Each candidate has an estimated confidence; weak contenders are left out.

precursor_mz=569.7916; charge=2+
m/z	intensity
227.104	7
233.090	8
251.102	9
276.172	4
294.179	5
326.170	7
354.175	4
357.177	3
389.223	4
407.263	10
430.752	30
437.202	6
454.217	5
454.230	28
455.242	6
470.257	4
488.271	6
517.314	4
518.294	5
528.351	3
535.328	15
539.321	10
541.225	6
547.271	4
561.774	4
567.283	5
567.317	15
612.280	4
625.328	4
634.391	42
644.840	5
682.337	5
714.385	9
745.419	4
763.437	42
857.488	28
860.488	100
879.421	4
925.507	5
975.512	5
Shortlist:
1. YDPEVQLFK (confidence 0.99)
Formula: C54H79N11O16
Theoretical neutral mass: 1137.5706 Da
Error: -1.7 ppm
Bonds covered: 7 of 8
Peak annotations:
227.104 → int(PE)
251.102 → a2
276.172 → y2-18
294.179 → y2
326.170 → int(PEV)
357.177 → int(EVQ)
407.263 → y3
430.752 → y7^2
454.230 → int(PEVQ)
488.271 → y8^2
517.314 → y4-18
518.294 → y4-17
535.328 → y4
567.317 → int(PEVQL)
634.391 → y5
714.385 → int(PEVQLF)
745.419 → y6-18
763.437 → y6
860.488 → y7
975.512 → y8

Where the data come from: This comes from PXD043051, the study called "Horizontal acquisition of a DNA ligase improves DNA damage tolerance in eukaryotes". Sample organism: Adineta vaga. Proteolysis: trypsin. Tandem mass spectra were obtained on timsTOF Pro.